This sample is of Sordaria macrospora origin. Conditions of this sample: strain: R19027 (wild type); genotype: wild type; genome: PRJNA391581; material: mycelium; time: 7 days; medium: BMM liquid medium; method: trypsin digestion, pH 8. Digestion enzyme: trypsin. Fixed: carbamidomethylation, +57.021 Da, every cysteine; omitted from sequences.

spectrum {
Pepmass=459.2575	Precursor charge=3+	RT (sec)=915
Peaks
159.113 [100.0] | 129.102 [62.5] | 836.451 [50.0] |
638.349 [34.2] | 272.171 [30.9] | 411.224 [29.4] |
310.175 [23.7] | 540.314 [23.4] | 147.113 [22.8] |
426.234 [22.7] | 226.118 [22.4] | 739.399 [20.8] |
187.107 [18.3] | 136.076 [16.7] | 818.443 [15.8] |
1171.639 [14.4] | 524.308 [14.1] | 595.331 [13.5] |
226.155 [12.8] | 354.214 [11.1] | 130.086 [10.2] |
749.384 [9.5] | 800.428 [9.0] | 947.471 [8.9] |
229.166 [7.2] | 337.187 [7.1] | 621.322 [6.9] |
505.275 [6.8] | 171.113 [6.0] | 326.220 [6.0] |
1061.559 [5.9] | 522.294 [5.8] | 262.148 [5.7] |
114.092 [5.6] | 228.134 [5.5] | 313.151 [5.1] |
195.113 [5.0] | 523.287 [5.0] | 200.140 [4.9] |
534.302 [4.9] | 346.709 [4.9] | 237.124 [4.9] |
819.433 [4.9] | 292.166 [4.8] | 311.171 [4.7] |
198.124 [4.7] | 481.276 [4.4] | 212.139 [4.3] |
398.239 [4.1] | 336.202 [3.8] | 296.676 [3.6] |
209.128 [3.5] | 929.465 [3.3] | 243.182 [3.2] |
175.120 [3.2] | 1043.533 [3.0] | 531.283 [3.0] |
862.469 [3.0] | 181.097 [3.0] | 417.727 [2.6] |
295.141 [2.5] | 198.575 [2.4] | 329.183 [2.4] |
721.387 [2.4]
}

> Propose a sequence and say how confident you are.
SVKPQPTNITYK
Match confidence: secure, 99%
Alternatives: none

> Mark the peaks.
129.102 is y1-18, 130.086 is y1-17, 136.076 is Imm-Y, 147.113 is y1, 159.113 is a2, 187.107 is b2, 198.124 is int PQ-28, 200.140 is int NI-28, 226.118 is int PQ, 226.155 is int KP, 228.134 is int NI, 262.148 is b5-17^2, 292.166 is y2-18, 295.141 is int PTN-18, 310.175 is y2, 311.171 is int TNI-18, 313.151 is int PTN, 329.183 is int TNI, 354.214 is int KPQ, 411.224 is y3, 417.727 is b8-18^2, 426.234 is int PTNI, 523.287 is b5-17, 524.308 is y4, 531.283 is y9^2, 540.314 is b5, 595.331 is y10^2, 621.322 is y5-17, 638.349 is y5, 721.387 is b7-17, 739.399 is y6, 818.443 is y7-18, 836.451 is y7, 1061.559 is y9, 1171.639 is y10-18